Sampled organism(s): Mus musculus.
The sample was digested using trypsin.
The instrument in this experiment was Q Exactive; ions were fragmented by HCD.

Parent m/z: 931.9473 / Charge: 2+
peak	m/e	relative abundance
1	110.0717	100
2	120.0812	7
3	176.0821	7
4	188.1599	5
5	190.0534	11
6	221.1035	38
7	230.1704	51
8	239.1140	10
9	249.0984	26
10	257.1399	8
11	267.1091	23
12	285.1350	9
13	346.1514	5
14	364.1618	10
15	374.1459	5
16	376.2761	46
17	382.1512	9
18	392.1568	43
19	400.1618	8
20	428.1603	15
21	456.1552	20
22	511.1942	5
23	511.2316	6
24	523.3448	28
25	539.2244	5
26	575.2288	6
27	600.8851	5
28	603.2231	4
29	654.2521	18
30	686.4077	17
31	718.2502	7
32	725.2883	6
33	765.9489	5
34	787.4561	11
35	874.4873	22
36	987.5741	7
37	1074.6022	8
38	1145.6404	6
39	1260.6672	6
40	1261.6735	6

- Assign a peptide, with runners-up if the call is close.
  1) [Acetyl]-M[Oxidation]EHFDASLSTYFK[TMT6plex], probability 0.99

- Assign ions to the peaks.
  110.0717	H immonium
230.1704	cleaved tag
376.2761	y1
392.1568	b3-CH4SO
523.3448	y2
249.0984	int EH-H2O
267.1091	int EH
874.4873	y5
456.1552	b3
654.2521	b5-CH4SO
686.4077	y3
428.1603	a3
190.0534	b1
787.4561	y4
239.1140	int EH-CO
285.1350	int HF
1074.6022	y7
257.1399	int HF-CO
400.1618	int HFD
987.5741	y6
120.0812	F immonium
718.2502	b5
1261.6735	y9 13C
1145.6404	y8
575.2288	a4
1260.6672	y9
725.2883	b6-CH4SO
539.2244	b4-CH4SO
603.2231	b4